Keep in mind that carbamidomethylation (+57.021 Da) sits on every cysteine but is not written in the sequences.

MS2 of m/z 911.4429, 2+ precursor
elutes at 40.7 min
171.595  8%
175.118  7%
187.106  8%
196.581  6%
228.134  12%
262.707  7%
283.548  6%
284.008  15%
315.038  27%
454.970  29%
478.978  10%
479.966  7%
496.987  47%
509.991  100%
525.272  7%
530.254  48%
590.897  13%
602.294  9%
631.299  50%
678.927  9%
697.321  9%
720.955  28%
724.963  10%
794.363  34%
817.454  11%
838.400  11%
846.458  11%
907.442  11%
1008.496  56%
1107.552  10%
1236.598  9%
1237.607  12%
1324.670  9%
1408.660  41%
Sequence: VSVQGDEVTLYTPEER
Assignment confidence: near certain, 99%
Calculated mass: 1820.8792 Da
Precursor mass error: -4.4 ppm
Share of listed intensity explained: 45%
From protein: Exosome complex component RRP45 (EXOSC9, Q06265)
Protein positions: 165-180
Protein's organism: Homo sapiens
Order taken from the database: V1-S2, V3-Q4, G5-D6, P13-E15
Fragment matches:
171.595  8% = unassigned
175.118  7% = y1
187.106  8% = b2
196.581  6% = unassigned
228.134  12% = int VQ
262.707  7% = unassigned
283.548  6% = unassigned
284.008  15% = unassigned
315.038  27% = unassigned
454.970  29% = unassigned
478.978  10% = unassigned
479.966  7% = unassigned
496.987  47% = unassigned
509.991  100% = unassigned
525.272  7% = unassigned
530.254  48% = y4
590.897  13% = unassigned
602.294  9% = unassigned
631.299  50% = y5
678.927  9% = unassigned
697.321  9% = b7-H2O
720.955  28% = unassigned
724.963  10% = unassigned
794.363  34% = y6
817.454  11% = unassigned
838.400  11% = unassigned
846.458  11% = unassigned
907.442  11% = y7
1008.496  56% = y8
1107.552  10% = y9
1236.598  9% = y10
1237.607  12% = y10 iso1
1324.670  9% = unassigned
1408.660  41% = y12

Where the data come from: Origin (species): Homo sapiens. These are HCD spectra.